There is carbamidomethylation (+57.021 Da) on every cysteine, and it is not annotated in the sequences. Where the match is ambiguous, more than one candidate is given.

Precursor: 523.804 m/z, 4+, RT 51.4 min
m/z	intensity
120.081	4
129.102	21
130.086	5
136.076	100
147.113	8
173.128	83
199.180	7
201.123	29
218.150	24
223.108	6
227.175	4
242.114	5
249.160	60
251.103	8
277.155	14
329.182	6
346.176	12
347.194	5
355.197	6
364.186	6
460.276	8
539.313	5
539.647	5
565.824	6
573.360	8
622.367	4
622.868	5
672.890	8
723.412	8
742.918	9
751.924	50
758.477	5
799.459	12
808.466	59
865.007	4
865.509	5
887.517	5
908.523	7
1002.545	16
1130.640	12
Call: LYSILGTTLKDEGKLLEAK, 99%
Modified residues: none
Elemental formula: C95H162N22O30
Calculated mass: 2091.1827 Da
Backbone bonds with an ion: 16 of 18
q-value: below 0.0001
Protein's organism: Homo sapiens
Observed mass: 2091.187 Da
Ion assignments: Y immonium at 136.076; a2+ at 249.160; y15++ at 808.466; y14++ at 751.924; y2-NH3+ at 201.123; y2+ at 218.150; y1-H2O+ at 129.102; y9+ at 1002.545; b2+ at 277.155; y15-H2O++ at 799.459; y10+ at 1130.640; b3-H2O+ at 346.176; y14-H2O++ at 742.918; y5+ at 573.360; internal YS at 251.103; y1+ at 147.113; y13++ at 723.412; y4+ at 460.276; y12++ at 672.890; internal IL-CO at 199.180; y17++ at 908.523; internal YS-CO at 223.108; y10++ at 565.824; y3-H2O+ at 329.182; b3+ at 364.186; y3+ at 347.194; y7+ at 758.477; y15+++ isotope at 539.647; y8+ at 887.517; y16++ isotope at 865.509; y1-NH3+ at 130.086; y11++ isotope at 622.868; y15+++ at 539.313; y11++ at 622.367; y16++ at 865.007; internal IL at 227.175

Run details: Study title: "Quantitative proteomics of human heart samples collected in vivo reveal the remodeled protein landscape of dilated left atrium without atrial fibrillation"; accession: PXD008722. Taxonomy: Homo sapiens. The sample: material: right atrium biopsy; clinical group: mitral valve regurgitation; fraction: 5. Digested with trypsin. The measurements used Q Exactive as the mass spectrometer and HCD for fragmentation.